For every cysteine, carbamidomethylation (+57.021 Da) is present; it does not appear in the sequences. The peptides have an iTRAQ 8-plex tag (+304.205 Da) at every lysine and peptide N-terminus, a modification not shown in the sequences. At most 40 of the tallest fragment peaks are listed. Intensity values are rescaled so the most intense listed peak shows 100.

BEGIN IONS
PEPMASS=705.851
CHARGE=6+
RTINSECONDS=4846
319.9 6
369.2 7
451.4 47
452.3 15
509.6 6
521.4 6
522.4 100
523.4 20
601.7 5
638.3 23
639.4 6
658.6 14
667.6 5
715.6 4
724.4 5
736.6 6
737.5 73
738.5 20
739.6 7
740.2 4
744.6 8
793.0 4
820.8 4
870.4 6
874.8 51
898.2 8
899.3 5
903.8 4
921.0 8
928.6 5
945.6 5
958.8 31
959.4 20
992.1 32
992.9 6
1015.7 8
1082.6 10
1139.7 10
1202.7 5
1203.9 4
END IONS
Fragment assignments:
ion	m/z
y1	451.4
y2	522.4
y2 isotope	523.4
b3	638.3
b3 isotope	639.4
b4	737.5
b4 isotope	738.5
b9-H2O	1202.7
Match: M[Oxidation]GEVPLADSILCDGLTDAFHNYHM[Oxidation]GITAENVAK
Probability: 90%
Alternatives: n/a
Molecular formula: C169[13C]14H289N47[15N]2O59S3
Calculated monoisotopic mass: 4229.0693 Da
Bonds covered: 4 of 32
Order taken from the database: M1-E3, P5-V31

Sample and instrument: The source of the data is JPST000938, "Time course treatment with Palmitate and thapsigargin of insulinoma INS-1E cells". The sample material stems from Rattus rattus. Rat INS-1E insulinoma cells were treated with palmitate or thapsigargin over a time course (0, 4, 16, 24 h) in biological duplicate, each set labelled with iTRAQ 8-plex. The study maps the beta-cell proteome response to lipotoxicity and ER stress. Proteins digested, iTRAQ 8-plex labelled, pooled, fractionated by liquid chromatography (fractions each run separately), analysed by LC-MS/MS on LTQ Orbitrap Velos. Experimental condition: material: INS-1E insulinoma cells; strain: INS-1E. Peptides were produced with trypsin as the protease. Acquisition details: instrument LTQ Orbitrap Velos, fragmentation CID. Expect fragment mass errors of up to 0.5 m/z.